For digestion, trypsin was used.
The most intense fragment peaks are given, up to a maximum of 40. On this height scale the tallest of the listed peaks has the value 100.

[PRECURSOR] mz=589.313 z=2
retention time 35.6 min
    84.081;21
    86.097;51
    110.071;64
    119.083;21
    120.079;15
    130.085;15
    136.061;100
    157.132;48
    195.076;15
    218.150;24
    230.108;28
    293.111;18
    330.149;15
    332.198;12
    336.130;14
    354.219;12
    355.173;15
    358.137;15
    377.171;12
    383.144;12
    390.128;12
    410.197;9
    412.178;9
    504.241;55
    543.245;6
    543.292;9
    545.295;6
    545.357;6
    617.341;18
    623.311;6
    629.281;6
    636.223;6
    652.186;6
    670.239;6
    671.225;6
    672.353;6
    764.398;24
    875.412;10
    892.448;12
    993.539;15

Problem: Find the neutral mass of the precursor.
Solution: 1176.611 Da [(m/z − 1.00728) × 2].

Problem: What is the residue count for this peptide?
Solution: It has 11 residues.

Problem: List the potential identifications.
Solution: {"AITQFIGDNAK": "firm, 99%"}

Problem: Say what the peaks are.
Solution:
  84.081 immonium K-NH3
  86.097 immonium L/I
  120.079 immonium F
  130.085 y1-NH3
  157.132 a2
  218.150 y2
  332.198 y3
  358.137 internal-GDNA
  504.241 y5
  543.292 b5-H2O
  545.295 y10-NH3(2+)
  617.341 y6
  764.398 y7
  875.412 y8-NH3
  892.448 y8
  993.539 y9

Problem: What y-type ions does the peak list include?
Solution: y2, y3, y5, y6, y7, y8 and y9.